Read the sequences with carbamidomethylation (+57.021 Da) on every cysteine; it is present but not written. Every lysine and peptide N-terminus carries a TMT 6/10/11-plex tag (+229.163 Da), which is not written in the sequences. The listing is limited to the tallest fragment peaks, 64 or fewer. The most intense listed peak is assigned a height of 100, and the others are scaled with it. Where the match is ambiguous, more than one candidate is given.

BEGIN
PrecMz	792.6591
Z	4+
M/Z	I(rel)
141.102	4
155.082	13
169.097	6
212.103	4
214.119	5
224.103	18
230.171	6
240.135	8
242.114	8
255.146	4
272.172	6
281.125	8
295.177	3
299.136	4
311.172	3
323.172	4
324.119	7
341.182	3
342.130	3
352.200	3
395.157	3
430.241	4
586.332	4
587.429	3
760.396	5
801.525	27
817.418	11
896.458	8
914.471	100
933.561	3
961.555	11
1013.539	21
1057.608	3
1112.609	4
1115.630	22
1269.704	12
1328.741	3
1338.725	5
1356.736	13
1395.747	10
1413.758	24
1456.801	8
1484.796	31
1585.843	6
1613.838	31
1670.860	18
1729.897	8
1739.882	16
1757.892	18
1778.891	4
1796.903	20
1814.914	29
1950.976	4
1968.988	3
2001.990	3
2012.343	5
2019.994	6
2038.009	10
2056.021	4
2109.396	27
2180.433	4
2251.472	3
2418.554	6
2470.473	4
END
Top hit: KVDCPGPGSGAEGSGPGSVVPGSSGVGTPR
Certainty: confident
Modified residues: only the fixed ones; Molecular formula: C127[13C]8H221N37[15N]2O46S; Theoretical neutral mass: 3166.6083 Da; Precursor error: -0.3 ppm; Backbone bonds with an ion: 21 of 29; Protein match: Transcription initiation factor TFIID subunit 4 (TAF4, O00268); Location: 1019-1048; Organism: Homo sapiens; Precursor neutral mass: 3166.607 Da; Order not fixed by the main ion series: V2-D3, P5-G6, P7-G8, P16-G17, G25-V26, G27-T28, P29-R30
Ion assignments:
- 272.17: y2
- 430.24: y4
- 586.33: y6
- 760.40: y8
- 817.42: y9
- 914.47: y10
- 1013.54: y11
- 1112.61: y12
- 587.43: b1
- 801.53: b3
- 961.56: b4
- 1115.63: b6
- 1269.70: b8
- 1356.74: b9
- 1413.76: b10
- 1484.80: b11
- 1613.84: b12
- 1670.86: b13
- 1757.89: b14
- 1814.91: b15
- 1968.99: b17
- 2056.02: b18
- 255.15: y2-17
- 896.46: y10-18
- 1338.73: b9-18
- 1395.75: b10-18
- 1739.88: b14-18
- 1796.90: b15-18
- 1950.98: b17-18
- 2038.01: b18-18
- 933.56: a4
- 1328.74: a9
- 1456.80: a11
- 1585.84: a12
- 1729.90: a14
- 155.08: PG internal
- 212.10: GPG internal
- 214.12: GVG internal
- 224.10: PGS-18 internal
- 242.11: PGS internal
- 299.14: GPGS internal
- 341.18: PGSV internal
- 230.17: tag ion

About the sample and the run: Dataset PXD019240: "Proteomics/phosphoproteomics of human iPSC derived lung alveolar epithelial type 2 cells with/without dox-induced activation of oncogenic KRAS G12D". Source species: Homo sapiens. The sample: strain: iPSC line with NKX2-1 GFP and SFTPC tdTomato reporters; material: iPSC-derived alveolar epithelial type 2 cells; genotype: doxycycline-inducible KRAS G12D in AAVS1; extract: whole proteome; tmt mix: doxycycline vs vehicle. Cleavage enzyme: trypsin. Note that the instrument was Q Exactive HF-X. Charge deconvolution was applied to those fragments whose charge was readable.